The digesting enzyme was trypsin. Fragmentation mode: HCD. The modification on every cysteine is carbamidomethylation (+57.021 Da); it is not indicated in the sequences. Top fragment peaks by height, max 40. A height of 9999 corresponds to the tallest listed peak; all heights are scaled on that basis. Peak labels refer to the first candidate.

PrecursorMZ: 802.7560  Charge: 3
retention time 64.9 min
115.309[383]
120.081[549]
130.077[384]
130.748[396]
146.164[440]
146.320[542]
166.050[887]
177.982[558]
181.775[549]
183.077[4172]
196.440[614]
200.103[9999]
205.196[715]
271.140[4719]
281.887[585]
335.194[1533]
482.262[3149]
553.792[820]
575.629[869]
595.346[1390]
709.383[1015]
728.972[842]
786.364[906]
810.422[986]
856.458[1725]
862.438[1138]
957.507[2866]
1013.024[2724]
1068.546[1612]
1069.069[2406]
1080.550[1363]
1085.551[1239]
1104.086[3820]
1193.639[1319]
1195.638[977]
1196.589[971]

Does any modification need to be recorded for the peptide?
No.

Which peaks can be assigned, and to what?
y3: 335.194
y4: 482.262
y5: 595.346
y6: 709.383
y7: 856.458
y8: 957.507
y14++: 862.438
y19++: 1104.086
b2: 200.103
b3: 271.140
b10: 1080.550
b11: 1193.639
y10-NH3: 1196.589
b2-NH3: 183.077
immonium F: 120.081

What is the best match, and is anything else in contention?
- AQAISVLHEMIQQTFNLFSTK - very high

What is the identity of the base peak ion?
m/z 200.103 is b2: the first 2 residues (AQ), charge 1+.

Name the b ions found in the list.
b2, b3, b10 and b11.

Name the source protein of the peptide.
Interferon alpha-21 (IFNA21, P01568), residues 74 to 94; number of other genes with the same peptide: 2.

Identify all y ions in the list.
y3, y4, y5, y6, y7, y8, y14 and y19.